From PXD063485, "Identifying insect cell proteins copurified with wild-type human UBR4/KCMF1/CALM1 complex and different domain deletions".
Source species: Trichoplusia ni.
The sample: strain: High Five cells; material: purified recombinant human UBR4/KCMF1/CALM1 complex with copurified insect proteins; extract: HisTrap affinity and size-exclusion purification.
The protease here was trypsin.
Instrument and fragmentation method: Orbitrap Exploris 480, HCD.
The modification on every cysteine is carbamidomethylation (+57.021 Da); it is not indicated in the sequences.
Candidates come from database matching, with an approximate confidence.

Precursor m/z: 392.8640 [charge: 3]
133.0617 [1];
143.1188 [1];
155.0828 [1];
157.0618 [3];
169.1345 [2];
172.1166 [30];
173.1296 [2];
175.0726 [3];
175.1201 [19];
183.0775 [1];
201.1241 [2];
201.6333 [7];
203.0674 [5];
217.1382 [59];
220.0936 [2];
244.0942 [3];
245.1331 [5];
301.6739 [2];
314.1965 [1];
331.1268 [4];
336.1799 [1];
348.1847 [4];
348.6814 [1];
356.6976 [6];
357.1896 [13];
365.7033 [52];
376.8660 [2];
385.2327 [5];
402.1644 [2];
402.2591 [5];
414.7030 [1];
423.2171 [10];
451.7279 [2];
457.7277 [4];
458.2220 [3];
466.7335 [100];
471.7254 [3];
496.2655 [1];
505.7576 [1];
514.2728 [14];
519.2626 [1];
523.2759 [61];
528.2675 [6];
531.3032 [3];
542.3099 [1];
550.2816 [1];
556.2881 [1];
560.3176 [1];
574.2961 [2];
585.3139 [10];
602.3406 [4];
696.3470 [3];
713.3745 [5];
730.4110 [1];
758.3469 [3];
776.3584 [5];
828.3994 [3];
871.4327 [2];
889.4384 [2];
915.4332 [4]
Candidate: MLSDQAEARR, 0.99
Molecular formula: C46H81N17O17S; Error: -1.3 ppm; Share of listed intensity explained: 82%; Bond coverage: 8 of 9; Protein: Ribosomal protein L19 (LOC113496638, A0A7E5VTX2); Location: 154-163; Protein's organism: Trichoplusia ni; Precursor neutral mass: 1175.570 Da; Residues the ladder does not order: A8-R9
Fragment ions: y1 at 175.1201 | y3 at 402.2591 | y3++ at 201.6333 | y4 at 531.3032 | y5 at 602.3406 | y5++ at 301.6739 | y6++ at 365.7033 | y7++ at 423.2171 | y8++ at 466.7335 | y9++ at 523.2759 | b2 at 245.1331 | y2-NH3 at 314.1965 | y3-NH3 at 385.2327 | y4-NH3 at 514.2728 | y5-NH3 at 585.3139 | y6-NH3 at 713.3745 | y6-H2O++ at 356.6976 | y6-NH3++ at 357.1896 | y7-NH3 at 828.3994 | y7-NH3++ at 414.7030 | y8-NH3 at 915.4332 | y8-H2O++ at 457.7277 | y8-NH3++ at 458.2220 | a2 at 217.1382 | internal LS-CO at 173.1296 | internal SD-CO at 175.0726 | internal LS at 201.1241 | internal SD at 203.0674 | internal DQ at 244.0942 | internal SDQ at 331.1268 | internal SDQA at 402.1644